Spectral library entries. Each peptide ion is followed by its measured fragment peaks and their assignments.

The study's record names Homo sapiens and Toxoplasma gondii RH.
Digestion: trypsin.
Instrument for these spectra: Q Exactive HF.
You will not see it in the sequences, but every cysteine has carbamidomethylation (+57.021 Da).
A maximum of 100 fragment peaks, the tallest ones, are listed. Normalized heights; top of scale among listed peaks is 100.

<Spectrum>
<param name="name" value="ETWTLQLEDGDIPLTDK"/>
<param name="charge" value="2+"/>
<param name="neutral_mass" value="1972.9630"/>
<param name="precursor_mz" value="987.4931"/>
<mz>110.072 120.081 129.103 136.076 138.055 147.113 159.092 159.113 168.065 173.129 175.119 193.098 201.122 204.087 209.104 211.144 215.139 229.119 235.108 242.151 262.144 270.122 283.143 316.152 326.174 338.182 345.178 363.189 364.234 365.145 371.169 389.179 399.166 401.235 409.208 418.193 427.222 435.271 445.224 468.255 472.228 474.198 476.280 482.204 493.280 500.215 518.218 530.206 539.320 555.313 567.276 573.325 595.290 613.302 624.730 640.264 658.266 679.326 686.414 688.750 690.359 712.415 717.316 741.343 745.300 758.377 794.375 824.390 826.700 851.387 858.456 859.900 872.420 895.424 973.493 994.491 1033.451 1102.533 1123.537 1215.606 1283.566 1326.651 1397.623</mz>
<ab>1.24 1.61 1.46 1.64 2.29 1.26 5.33 1.09 1.07 2.06 3.13 1.04 3.41 3.91 1.12 1.44 1.46 1.02 1.02 2.87 1.32 1.33 1.16 9.99 1.10 7.93 1.35 9.44 4.05 2.51 2.26 2.26 3.59 1.16 2.34 1.14 7.60 4.46 2.71 1.39 1.93 2.33 2.33 11.78 1.47 12.66 3.11 4.69 1.83 5.33 3.62 100.00 7.61 3.88 2.74 4.43 6.17 4.68 19.79 13.44 2.95 3.05 3.70 7.28 6.37 3.84 12.50 4.12 7.10 5.12 25.59 10.74 5.20 31.81 29.64 10.91 6.99 41.97 27.49 47.07 31.71 27.81 89.16</ab>
<annotation>"" "" "y1-H2O" "" "" "y1" "immonium W" "" "" "" "" "" "" "" "" "int IP" "int TL" "int DI" "" "int LQ" "y2" "" "" "" "int DIP" "" "y3-H2O" "y3" "" "" "" "a3" "b3-H2O" "" "" "" "int PLTD" "" "" "" "" "" "y4" "" "" "b4-H2O" "b4" "" "" "y5-H2O" "" "y5" "" "b5-H2O" "" "" "" "" "y6" "" "" "" "" "b6-H2O" "" "" "" "" "" "" "y8" "" "" "" "y9" "" "" "y10" "" "y11" "" "y12-NH3" ""</annotation>
</Spectrum>
ID confidence: 99%